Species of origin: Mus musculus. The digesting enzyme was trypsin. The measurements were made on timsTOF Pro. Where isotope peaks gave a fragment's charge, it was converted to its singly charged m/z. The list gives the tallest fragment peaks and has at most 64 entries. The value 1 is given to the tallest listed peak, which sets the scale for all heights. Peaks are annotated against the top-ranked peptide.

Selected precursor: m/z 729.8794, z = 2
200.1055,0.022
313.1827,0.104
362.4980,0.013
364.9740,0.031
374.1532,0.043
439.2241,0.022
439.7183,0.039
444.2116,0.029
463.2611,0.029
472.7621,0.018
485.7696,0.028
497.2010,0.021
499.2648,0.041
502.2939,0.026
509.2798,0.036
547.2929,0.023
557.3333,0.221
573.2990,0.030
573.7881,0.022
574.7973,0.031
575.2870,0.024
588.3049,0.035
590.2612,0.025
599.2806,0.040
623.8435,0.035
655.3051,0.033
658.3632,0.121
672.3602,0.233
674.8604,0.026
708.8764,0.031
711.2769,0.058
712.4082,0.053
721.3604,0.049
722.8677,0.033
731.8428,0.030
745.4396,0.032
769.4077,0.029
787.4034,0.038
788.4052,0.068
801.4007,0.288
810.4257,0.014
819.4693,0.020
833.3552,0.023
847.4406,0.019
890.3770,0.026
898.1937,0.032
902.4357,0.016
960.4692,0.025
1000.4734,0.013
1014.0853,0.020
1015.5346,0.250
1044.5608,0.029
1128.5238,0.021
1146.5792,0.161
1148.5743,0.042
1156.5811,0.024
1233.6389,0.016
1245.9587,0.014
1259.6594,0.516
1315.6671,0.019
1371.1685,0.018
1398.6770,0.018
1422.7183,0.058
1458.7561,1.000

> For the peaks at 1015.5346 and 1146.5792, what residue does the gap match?
The residue matching the gap of 131.0446 is methionine (M), residue mass 131.0405.

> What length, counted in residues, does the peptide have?
Number of residues: 12.

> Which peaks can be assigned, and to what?
y5 = 557.3333, y6 = 672.3602, y7 = 801.4007, y8 = 1015.5346, y9 = 1146.5792, y9++ = 573.7881, y10 = 1259.6594, b2 = 200.1055, b3 = 313.1827, b5 = 658.3632, b6 = 787.4034, b7 = 902.4357, b9 = 1128.5238, y8-H2O++ = 499.2648, precursor-NH3++ = 721.3604, precursor = 1458.7561, LMK[+86.0368]E internal = 588.3049

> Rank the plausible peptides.
AQLMK[+86.0368]EDPELAK [fairly confident, 90%]

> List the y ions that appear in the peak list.
y5, y6, y7, y8, y9 and y10.

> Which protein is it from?
E3 ubiquitin-protein ligase TRIP12 (Trip12, G5E870), residues 854 to 865.